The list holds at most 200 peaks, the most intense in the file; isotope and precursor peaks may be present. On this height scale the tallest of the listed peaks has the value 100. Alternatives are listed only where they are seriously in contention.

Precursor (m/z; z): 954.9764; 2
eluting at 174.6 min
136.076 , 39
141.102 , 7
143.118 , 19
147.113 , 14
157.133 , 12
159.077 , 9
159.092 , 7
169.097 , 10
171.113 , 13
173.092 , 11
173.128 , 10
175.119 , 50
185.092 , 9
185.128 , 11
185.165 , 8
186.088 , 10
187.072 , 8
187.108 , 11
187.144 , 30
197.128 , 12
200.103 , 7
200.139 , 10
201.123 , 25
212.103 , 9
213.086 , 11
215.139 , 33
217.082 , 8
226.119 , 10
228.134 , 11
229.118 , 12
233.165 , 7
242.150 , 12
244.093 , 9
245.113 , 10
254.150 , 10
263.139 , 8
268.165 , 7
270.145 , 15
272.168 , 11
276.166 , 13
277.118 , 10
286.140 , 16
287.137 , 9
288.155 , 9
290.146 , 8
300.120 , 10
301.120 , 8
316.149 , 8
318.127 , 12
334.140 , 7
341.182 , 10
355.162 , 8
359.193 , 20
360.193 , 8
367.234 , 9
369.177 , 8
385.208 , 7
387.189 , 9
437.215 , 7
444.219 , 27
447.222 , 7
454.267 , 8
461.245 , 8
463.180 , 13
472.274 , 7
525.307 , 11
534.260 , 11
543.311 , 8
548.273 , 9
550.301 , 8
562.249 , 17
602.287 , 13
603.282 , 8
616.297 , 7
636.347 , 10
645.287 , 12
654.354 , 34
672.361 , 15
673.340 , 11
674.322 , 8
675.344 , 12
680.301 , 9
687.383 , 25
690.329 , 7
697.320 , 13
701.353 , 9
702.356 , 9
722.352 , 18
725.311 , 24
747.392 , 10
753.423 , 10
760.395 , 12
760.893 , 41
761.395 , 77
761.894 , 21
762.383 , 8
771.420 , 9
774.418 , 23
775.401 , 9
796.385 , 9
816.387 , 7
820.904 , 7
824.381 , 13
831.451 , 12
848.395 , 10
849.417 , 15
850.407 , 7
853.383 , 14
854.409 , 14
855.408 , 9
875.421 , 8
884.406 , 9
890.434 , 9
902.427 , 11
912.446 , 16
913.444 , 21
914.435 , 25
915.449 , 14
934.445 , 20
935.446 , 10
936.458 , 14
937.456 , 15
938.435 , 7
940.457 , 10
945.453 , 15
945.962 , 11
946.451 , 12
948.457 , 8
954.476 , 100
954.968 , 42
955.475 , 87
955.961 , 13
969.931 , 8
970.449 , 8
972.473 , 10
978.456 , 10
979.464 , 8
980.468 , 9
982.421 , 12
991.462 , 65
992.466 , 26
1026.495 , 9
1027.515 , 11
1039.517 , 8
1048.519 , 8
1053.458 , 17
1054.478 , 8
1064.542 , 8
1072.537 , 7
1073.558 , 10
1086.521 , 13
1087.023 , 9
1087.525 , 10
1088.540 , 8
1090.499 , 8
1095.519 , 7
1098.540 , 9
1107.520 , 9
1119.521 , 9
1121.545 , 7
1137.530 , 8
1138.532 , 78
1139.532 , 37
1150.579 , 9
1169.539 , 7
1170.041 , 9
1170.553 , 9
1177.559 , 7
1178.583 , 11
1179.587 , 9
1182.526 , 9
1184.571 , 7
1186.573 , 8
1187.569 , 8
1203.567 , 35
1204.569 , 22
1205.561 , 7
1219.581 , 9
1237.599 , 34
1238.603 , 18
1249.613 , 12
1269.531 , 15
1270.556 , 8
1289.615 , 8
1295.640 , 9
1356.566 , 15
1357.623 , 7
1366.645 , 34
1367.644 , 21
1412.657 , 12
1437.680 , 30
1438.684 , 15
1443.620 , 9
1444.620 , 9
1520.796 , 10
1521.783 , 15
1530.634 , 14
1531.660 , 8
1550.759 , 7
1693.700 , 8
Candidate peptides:
#1 STVALAEVFGC[+57.0215]SPNTVTR 95%
Modifications: carbamidomethylation on C11; Elemental formula: C81H133N23O28S; Calculated monoisotopic mass: 1907.9411 Da; Cleavages seen: 12 of 17; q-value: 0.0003; Measured neutral mass: 1907.938 Da; Termini: one end was not made by the enzyme; Stretches of unproven order: S1-V3, P13-V16
Identified fragments:
* 175.119 = y1
* 270.145 = b3-H2O
* 276.166 = y2
* 288.155 = b3
* 341.182 = b4-H2O
* 359.193 = b4
* 360.193 = b4 13C
* 385.208 = internal-ALAE
* 447.222 = internal-AEVF
* 454.267 = b5-H2O
* 472.274 = b5
* 525.307 = b6-H2O
* 543.311 = b6
* 654.354 = b7-H2O
* 672.361 = b7
* 687.383 = y6
* 753.423 = b8-H2O
* 771.420 = b8
* 774.418 = y7
* 934.445 = y8
* 935.446 = y8 13C
* 991.462 = y9
* 992.466 = y9 13C
* 1138.532 = y10
* 1139.532 = y10 13C
* 1219.581 = y11-H2O
* 1237.599 = y11
* 1238.603 = y11 13C
* 1366.645 = y12
* 1367.644 = y12 13C
* 1437.680 = y13
* 1438.684 = y13 13C
* 1550.759 = y14

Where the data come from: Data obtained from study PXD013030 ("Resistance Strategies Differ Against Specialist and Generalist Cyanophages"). Conditions of this sample: organism: Synechococcus; treatment: cyanophage infection. The proteins underwent trypsin digestion. Fragmentation was carried out by HCD, with Q Exactive as the instrument.